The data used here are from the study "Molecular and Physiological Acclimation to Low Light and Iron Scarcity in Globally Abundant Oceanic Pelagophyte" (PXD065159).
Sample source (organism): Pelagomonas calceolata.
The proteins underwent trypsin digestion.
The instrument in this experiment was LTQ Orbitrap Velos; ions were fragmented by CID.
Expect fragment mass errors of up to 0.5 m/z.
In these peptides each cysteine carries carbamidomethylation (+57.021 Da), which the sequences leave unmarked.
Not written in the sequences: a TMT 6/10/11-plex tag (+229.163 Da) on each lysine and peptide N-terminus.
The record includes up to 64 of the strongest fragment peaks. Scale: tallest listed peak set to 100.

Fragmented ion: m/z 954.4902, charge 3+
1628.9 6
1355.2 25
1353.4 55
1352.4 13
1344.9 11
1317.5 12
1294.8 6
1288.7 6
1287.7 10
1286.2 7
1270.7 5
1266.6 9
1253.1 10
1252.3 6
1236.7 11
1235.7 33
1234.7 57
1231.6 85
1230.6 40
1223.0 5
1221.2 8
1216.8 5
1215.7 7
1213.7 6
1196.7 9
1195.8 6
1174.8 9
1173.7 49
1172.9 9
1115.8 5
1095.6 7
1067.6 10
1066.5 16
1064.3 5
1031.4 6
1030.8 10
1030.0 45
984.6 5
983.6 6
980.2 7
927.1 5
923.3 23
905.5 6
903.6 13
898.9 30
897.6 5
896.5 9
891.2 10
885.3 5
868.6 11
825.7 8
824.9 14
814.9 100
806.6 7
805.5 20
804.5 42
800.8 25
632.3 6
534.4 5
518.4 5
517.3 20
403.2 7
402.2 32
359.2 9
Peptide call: ELCGDVYFGKPAGIYTDDAGVR, 99%
PTMs: only the fixed ones | Mass error: +0.6 ppm | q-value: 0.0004 | Source protein: 3-isopropylmalate dehydrogenase (PECAL_3P09430, A0A8J2SN30) | Protein's organism: Pelagomonas calceolata | Measured neutral mass: 2860.449 Da | Order not shown by the fragments: C3-D5, Y7-F8, P11-G13, Y15-D17, V21-R22
Explained peaks:
1628.9 6 ?
1355.2 25 ?
1353.4 55 ?
1352.4 13 ?
1344.9 11 ?
1317.5 12 ?
1294.8 6 b20^2+
1288.7 6 ?
1287.7 10 ?
1286.2 7 ?
1270.7 5 b9
1266.6 9 b19^2+
1253.1 10 ?
1252.3 6 y21^2+
1236.7 11 ?
1235.7 33 y12 isotope
1234.7 57 y12
1231.6 85 ?
1230.6 40 b18^2+
1223.0 5 ?
1221.2 8 ?
1216.8 5 ?
1215.7 7 ?
1213.7 6 b8
1196.7 9 ?
1195.8 6 y20^2+
1174.8 9 ?
1173.7 49 ?
1172.9 9 b17^2+
1115.8 5 ?
1095.6 7 ?
1067.6 10 ?
1066.5 16 y10 or b7
1064.3 5 ?
1031.4 6 ?
1030.8 10 ?
1030.0 45 y17^2+
984.6 5 ?
983.6 6 b14^2+
980.2 7 y16^2+
927.1 5 b13^2+
923.3 23 ?
905.5 6 ?
903.6 13 b6
898.9 30 y15^2+ or b12^2+
897.6 5 y8 isotope
896.5 9 y8
891.2 10 ?
885.3 5 ?
868.6 11 ?
825.7 8 ?
824.9 14 y14^2+
814.9 100 b10^2+
806.6 7 ?
805.5 20 b5 isotope
804.5 42 b5
800.8 25 ?
632.3 6 ?
534.4 5 ?
518.4 5 y5 isotope
517.3 20 y5
403.2 7 y4 isotope
402.2 32 y4
359.2 9 b1